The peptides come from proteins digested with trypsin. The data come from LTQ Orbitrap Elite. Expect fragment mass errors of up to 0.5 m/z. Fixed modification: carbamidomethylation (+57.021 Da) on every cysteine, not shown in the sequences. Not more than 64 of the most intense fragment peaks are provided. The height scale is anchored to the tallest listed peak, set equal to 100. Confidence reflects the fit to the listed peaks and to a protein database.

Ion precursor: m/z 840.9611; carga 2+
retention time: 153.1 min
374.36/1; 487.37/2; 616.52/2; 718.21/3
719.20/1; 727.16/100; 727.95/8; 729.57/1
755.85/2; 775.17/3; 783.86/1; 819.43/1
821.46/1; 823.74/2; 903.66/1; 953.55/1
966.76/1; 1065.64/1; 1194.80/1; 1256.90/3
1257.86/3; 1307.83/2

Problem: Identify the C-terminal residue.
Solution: K = lysine.

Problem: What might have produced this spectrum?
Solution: DIPVGNDQLLEILNK
Assignment confidence: 99%

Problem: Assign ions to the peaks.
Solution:
| m/z | ion |
|---|---|
| 727.16 | y13++ |
| 1256.90 | y11 |
| 1257.86 | y11 iso1 |
| 718.21 | y13-H2O++ |
| 1307.83 | b12 |
| 616.52 | y5 |
| 1065.64 | b10 |
| 821.46 | b8-H2O |
| 374.36 | y3 |
| 729.57 | y6 |

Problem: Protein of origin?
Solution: Periostin (POSTN, A0A8D1DPX1), residues 632 to 646; the same sequence is also encoded elsewhere (other genes: 4).